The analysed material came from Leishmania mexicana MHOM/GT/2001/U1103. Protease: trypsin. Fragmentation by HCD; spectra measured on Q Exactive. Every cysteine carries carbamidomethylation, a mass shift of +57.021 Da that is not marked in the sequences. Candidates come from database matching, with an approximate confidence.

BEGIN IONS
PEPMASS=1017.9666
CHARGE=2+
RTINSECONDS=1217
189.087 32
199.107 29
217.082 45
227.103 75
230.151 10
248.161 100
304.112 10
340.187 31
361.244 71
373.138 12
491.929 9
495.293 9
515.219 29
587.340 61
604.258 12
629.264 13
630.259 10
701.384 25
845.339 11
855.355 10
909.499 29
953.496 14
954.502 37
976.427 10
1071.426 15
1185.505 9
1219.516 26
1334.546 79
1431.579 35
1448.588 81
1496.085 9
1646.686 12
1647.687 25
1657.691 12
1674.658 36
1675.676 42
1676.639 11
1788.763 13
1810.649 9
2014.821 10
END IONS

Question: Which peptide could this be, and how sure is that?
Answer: SESSNVTDRQDDNPELTK
Conf.: 99%

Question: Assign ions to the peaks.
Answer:
mz,ion
189.087,a2
199.107,internal-PE-CO
217.082,b2
227.103,internal-PE
230.151,y2-H2O
248.161,y2
304.112,b3
340.187,internal-PEL
361.244,y3
373.138,b4-H2O
515.219,internal-DRQD
587.340,y5
604.258,b6
701.384,y6
976.427,b9
1219.516,b11
1334.546,b12
1448.588,b13

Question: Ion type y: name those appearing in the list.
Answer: y2, y3, y5 and y6.

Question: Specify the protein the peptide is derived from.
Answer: Transmembrane amino acid transporter (LMXM_07_1160, E9ALD5), residues 35 to 52.